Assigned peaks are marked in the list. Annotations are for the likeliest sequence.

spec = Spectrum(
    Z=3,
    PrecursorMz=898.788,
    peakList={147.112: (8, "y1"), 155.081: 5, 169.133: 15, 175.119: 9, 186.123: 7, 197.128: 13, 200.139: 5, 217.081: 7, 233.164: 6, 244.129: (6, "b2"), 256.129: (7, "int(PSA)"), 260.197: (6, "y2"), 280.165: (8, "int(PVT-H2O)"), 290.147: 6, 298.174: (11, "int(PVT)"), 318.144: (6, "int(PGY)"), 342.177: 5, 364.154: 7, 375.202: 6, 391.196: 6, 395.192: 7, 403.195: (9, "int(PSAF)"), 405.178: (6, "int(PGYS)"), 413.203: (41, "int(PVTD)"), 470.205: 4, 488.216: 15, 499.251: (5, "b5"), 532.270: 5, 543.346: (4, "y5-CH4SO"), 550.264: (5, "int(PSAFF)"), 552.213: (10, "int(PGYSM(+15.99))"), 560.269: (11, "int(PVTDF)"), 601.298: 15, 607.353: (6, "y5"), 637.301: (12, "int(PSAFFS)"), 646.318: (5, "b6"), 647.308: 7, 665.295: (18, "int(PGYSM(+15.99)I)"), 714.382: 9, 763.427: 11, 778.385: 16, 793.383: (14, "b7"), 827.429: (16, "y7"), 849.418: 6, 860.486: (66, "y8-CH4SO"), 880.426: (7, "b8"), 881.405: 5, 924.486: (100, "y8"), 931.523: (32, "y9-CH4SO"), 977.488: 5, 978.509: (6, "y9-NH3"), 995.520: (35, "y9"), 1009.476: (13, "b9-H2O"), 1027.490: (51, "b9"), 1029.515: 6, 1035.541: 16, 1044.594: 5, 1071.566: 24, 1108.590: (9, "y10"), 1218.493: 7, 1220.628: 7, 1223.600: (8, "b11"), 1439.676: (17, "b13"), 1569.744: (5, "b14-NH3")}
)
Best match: KDPSAFFSFPVTDFIAPGYSM(+15.99)IIK (confidence 0.99)
Modified residues: oxidation on M21
Formula: C129H188N26O35S
Calculated mass: 2693.3451 Da
Explained intensity: 68%
Backbone bonds with an ion: 15 of 23
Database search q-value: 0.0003
Protein: Bromodomain-containing protein 7 (BRD7, Q9NPI1)
Measured neutral mass: 2693.342 Da

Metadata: Sample species: Homo sapiens. Conditions of this sample: material: cells; extract: streptavidin pull-down of biotinylated proteins. Enzymatic digestion was performed using trypsin. The spectra were recorded on Q Exactive HF. Fragments with a clear isotope pattern were recalculated as singly charged ions.